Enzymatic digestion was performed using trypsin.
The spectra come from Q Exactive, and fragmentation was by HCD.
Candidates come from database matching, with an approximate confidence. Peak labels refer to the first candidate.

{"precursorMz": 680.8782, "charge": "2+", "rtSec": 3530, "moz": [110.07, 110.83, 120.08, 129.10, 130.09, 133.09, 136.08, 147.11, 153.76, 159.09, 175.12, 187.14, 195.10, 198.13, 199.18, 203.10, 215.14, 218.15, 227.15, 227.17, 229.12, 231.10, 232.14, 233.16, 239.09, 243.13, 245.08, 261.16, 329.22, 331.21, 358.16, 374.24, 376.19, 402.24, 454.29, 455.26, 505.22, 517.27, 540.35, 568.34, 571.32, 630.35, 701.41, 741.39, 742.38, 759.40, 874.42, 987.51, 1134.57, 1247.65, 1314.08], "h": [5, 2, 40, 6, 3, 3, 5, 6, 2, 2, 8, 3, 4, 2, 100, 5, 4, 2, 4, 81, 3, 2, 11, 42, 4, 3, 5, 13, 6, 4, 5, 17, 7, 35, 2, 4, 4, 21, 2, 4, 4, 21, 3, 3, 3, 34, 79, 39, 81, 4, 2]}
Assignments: 120.08 (imm F), 175.12 (y1), 199.18 (a2), 215.14 (internal EI-CO), 227.17 (b2), 229.12 (internal ID), 232.14 (y2), 233.16 (internal IF-CO), 243.13 (internal EI), 245.08 (internal DE), 261.16 (internal IF), 331.21 (y3), 358.16 (internal IDE), 374.24 (b3), 376.19 (internal FID), 402.24 (y4), 505.22 (internal FIDE), 517.27 (y5), 630.35 (y6), 759.40 (y7), 874.42 (y8), 987.51 (y9), 1134.57 (y10), 1247.65 (y11)
Ranking:
1. IIFIDEIDAVGR, confident, 99%
Modified residues: none
Error: +1.5 ppm
Explained intensity: 88%
Backbone bonds with an ion: 11 of 11
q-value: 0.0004
Termini: one end was not made by the enzyme
Order not fixed by the main ion series: none